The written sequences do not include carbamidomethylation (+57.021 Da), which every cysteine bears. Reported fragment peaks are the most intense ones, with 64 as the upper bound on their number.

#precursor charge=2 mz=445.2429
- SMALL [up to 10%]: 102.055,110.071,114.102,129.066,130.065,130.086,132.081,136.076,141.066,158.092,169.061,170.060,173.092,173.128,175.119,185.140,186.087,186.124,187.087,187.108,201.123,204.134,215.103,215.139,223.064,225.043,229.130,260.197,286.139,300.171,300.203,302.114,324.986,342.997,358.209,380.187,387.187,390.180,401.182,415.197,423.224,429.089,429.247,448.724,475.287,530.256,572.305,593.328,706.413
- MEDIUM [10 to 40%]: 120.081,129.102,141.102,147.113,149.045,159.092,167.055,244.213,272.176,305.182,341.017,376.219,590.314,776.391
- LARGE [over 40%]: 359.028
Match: LWDVATGK
ID confidence: 99%
Modified residues: none
Chemical formula: C41H64N10O12
Calculated monoisotopic mass: 888.4705 Da
Error: +0.8 ppm
Matched intensity: 34%
Bond coverage: 7 of 7
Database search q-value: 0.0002
Organism: Entamoeba histolytica
Assignments:
590.314	y6
776.391	y7
272.176	a2
305.182	y3
376.219	y4
129.102	y1-H2O
159.092	imm(W)
147.113	y1
204.134	y2
475.287	y5
130.086	y1-NH3
286.139	int. DVA
300.171	b2
380.187	y7-NH3++
187.108	y2-NH3
358.209	y4-H2O
415.197	b3
186.124	y2-H2O
572.305	y6-H2O
401.182	int. WDV
387.187	int. DVAT

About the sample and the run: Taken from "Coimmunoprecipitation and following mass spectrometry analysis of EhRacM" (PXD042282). Material from Entamoeba histolytica HM-1:IMSS was analysed. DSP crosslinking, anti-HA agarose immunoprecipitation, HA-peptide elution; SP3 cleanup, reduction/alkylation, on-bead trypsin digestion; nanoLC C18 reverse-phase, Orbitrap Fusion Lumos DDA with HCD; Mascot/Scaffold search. Proteolytic enzyme: trypsin. The peptides were measured on Orbitrap Fusion Lumos.